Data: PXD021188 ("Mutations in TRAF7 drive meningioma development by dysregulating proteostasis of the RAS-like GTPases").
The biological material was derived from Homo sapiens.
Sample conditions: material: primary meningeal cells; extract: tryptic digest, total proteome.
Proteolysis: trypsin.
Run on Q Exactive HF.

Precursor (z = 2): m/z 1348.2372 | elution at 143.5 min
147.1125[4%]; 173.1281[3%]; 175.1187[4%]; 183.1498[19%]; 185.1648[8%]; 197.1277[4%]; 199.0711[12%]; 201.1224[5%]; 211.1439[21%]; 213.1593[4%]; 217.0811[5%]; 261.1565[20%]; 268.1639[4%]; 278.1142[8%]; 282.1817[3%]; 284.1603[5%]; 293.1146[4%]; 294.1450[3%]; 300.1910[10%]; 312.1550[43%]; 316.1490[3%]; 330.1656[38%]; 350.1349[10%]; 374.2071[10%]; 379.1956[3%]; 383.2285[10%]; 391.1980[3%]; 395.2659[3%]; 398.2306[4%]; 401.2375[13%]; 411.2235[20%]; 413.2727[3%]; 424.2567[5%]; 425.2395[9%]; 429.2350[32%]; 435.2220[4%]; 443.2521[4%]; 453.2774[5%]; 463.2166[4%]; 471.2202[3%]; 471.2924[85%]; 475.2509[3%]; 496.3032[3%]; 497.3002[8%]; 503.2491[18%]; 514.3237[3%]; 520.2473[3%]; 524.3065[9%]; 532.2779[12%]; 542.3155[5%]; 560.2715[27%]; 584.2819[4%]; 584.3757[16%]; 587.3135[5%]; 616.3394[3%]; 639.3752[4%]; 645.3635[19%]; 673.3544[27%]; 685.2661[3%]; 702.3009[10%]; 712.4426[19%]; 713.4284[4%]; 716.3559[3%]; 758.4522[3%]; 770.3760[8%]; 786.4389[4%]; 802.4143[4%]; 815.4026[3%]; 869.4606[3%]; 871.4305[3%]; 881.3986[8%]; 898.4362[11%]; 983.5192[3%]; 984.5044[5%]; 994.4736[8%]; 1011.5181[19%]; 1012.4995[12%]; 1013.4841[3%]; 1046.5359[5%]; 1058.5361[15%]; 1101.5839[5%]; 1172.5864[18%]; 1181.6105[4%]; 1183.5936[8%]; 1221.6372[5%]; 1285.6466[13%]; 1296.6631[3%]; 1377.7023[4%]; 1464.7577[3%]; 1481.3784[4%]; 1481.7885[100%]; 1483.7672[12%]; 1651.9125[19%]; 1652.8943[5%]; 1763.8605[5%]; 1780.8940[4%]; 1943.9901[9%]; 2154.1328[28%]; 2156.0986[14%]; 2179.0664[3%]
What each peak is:
* 147.11 = y_1 +K
* 261.16 = y_3 +GG
* 471.29 = y_5 +PL
* 584.38 = y_6 +L
* 712.44 = y_8 +GA
* 1058.54 = y_10 +C[Carbamidomethyl]W
* 1172.59 = y_11 +N
* 1481.79 = y_14 +PVL
* 1651.91 = y_16 +GI
* 1943.99 = y_18 +YE
* 2154.13 = y_20 +PI
* 217.08 = b_2 +ES
* 330.17 = b_3 +L
* 429.24 = b_4 +V
* 542.32 = b_5 +L
* 639.38 = b_6 +P
* 1101.58 = b_10
* 1464.76 = y_14-NH3
* 199.07 = b_2-H2O
* 312.16 = b_3-H2O
* 411.22 = b_4-H2O
* 524.31 = b_5-H2O
* 1780.89 = b_16-NH3
* 401.24 = a_4
* 514.32 = a_5
* 173.13 = internal-SL-CO
* 183.15 = internal-LP-CO
* 185.16 = internal-LV-CO
* 197.13 = internal-PV
* 201.12 = internal-SL
* 211.14 = internal-LP
* 213.16 = internal-LV
* 268.16 = internal-GIP
* 282.18 = internal-ALP
* 293.11 = internal-YE
* 300.19 = internal-SLV
* 350.13 = internal-YEG
* 374.21 = internal-PIY
* 395.27 = internal-ALPL
* 413.27 = internal-SLVL
* 424.26 = internal-PVLN
* 463.22 = internal-IYEG
* 503.25 = internal-PIYE
* 560.27 = internal-PIYEG
* 584.28 = internal-PVLNC[Carbamidomethyl]
* 673.35 = internal-PIYEGI
Peptide: ESLVLPIYEGIPVLNC[Carbamidomethyl]WGALPLGGK
Conf.: 0.99
Mods: carbamidomethylation on C16; Molecular formula: C126H199N29O34S; Error: +5.3 ppm; Share of listed intensity explained: 69%; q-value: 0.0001; Organism: Homo sapiens; Residues whose order the peaks leave open: E1-S2, Y8-E9, P12-L14, C16-W17, G18-A19, P21-L22